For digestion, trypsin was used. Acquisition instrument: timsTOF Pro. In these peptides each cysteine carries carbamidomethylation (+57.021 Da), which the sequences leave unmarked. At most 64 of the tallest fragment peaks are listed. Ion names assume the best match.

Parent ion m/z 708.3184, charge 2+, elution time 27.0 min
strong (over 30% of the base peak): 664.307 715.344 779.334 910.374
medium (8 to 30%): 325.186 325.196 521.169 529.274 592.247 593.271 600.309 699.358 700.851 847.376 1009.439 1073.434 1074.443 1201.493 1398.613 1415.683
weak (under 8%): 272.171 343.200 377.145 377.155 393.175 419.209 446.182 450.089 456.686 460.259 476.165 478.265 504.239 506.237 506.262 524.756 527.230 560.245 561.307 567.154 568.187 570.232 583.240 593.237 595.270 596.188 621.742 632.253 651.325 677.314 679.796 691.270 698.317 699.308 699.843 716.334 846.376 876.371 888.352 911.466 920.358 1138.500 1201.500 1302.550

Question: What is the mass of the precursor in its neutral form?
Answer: (m/z − 1.00728) × 2 = 1414.622 Da.

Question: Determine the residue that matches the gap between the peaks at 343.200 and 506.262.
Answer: The gap equals 163.062 and corresponds to tyrosine (Y), which has a residue mass of 163.063.

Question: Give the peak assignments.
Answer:
m/z 272.171: y_2
m/z 419.209: y_3
m/z 506.237: y_4
m/z 593.271: y_5
m/z 664.307: y_6
m/z 779.334: y_7
m/z 910.374: y_8
m/z 1073.434: y_9
m/z 1201.500: y_10
m/z 1302.550: y_11
m/z 343.200: b_3
m/z 506.262: b_4
m/z 529.274: y_5-CH4SO
m/z 600.309: y_6-CH4SO
m/z 846.376: y_8-CH4SO
m/z 1009.439: y_9-CH4SO
m/z 592.247: y_10-H2O²⁺
m/z 325.186: b_3-H2O
m/z 478.265: a_4
m/z 699.308: precursor-H2O²⁺
m/z 393.175: internal TQY
m/z 1074.443: y_9 iso1

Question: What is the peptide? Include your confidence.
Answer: LTQYMDASSM[Oxidation]PR
ID confidence: confident

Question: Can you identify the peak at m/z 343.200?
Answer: You are looking at b_3 at m/z 343.200, which corresponds to the first 3 residues (LTQ), charge 1+.

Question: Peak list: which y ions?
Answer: y2, y3, y4, y5, y6, y7, y8, y9, y10 and y11.

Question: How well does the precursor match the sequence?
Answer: With a calculated m/z of 708.3183, the error comes to +0.1 ppm.